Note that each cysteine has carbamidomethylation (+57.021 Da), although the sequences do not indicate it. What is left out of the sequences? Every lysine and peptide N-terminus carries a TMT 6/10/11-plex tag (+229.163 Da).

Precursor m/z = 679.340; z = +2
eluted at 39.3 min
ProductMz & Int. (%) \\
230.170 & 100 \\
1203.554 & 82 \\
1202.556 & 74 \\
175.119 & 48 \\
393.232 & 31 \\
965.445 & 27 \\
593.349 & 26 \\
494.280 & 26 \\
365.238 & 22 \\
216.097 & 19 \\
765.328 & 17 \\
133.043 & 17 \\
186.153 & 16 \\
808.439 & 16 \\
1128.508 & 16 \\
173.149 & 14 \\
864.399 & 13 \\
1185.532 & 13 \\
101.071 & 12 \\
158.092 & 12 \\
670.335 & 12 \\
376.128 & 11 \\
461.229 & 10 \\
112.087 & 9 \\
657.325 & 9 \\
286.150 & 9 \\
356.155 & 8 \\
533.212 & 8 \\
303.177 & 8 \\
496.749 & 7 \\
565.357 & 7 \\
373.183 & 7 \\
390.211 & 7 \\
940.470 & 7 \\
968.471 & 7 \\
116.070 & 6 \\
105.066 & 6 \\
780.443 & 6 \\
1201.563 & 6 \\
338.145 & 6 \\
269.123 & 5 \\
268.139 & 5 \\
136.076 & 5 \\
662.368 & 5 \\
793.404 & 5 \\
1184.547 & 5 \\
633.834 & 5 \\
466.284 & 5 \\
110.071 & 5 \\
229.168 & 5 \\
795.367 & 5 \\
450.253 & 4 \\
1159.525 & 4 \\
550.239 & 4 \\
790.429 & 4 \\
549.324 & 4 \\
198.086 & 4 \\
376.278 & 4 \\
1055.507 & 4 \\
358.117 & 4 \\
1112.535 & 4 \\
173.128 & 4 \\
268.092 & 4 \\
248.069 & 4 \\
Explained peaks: {"y1 +R": 175.119, "y2 +Q": 303.177, "y3 +S": 390.211, "y4 +C": 550.239, "y6 +SQ": 765.328, "y7 +V": 864.399, "y8 +T": 965.445, "b1 +Y": 393.232, "b2 +T": 494.280, "b3 +V": 593.349, "b5 +SQ": 808.439, "b6 +C": 968.471, "b7 +S": 1055.507, "y1-17": 158.092, "y2-17": 286.150, "y3-17": 373.183, "y4-17": 533.212, "b4-18": 662.368, "b5-18": 790.429, "a1": 365.238, "a2": 466.284, "a3": 565.357, "a5": 780.443, "a6": 940.470, "p-18^2": 670.335, "int. SQC-18": 358.117, "int. SQC": 376.128, "imm. Q": 101.071, "imm. R-17": 112.087, "imm. C(cam)": 133.043, "imm. Y": 136.076, "whole tag": 230.170}
Interpretation: YTVSQCSQR
Reliability: 99%
Could also be: -
Mods: only the fixed ones | Elemental formula: C53[13C]4H93N16[15N]O19S | Theoretical neutral mass: 1356.6659 Da | Cleavages seen: 7 of 8 | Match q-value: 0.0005 | Species: Bos taurus | Order not fixed by the main ion series: S4-Q5

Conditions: Organism of origin: Bos taurus. Sample details: strain: Holstein; material: blood plasma. The proteins had been digested by trypsin. The instrument was Q Exactive Plus.